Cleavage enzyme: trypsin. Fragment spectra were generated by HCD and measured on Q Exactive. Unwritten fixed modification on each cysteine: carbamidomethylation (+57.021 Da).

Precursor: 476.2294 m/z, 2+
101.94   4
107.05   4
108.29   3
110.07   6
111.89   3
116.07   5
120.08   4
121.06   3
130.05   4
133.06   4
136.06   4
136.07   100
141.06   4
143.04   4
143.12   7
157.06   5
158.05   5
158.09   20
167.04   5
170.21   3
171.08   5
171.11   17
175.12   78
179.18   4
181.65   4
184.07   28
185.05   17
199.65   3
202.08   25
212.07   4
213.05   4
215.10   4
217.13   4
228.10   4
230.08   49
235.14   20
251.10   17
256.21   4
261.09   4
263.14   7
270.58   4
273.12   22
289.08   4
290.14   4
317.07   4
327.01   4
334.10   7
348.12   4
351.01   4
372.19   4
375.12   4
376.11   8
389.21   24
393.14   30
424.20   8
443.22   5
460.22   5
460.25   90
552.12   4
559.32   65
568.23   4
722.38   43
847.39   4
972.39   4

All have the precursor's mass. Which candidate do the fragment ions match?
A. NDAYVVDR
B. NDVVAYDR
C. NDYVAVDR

Best fit: C

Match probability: 99%
Ions assigned: 136.07 Imm-Y | 143.12 internal-VA-CO | 158.09 y1-NH3 | 171.11 internal-VA | 175.12 y1 | 202.08 a2 | 212.07 b2-H2O | 213.05 b2-NH3 | 215.10 internal-VD | 230.08 b2 | 235.14 internal-YV-CO | 263.14 internal-YV | 273.12 y2-NH3 | 290.14 y2 | 372.19 y3-NH3 | 375.12 b3-H2O | 376.11 b3-NH3 | 389.21 y3 | 393.14 b3 | 443.22 y4-NH3 | 460.25 y4 | 559.32 y5 | 722.38 y6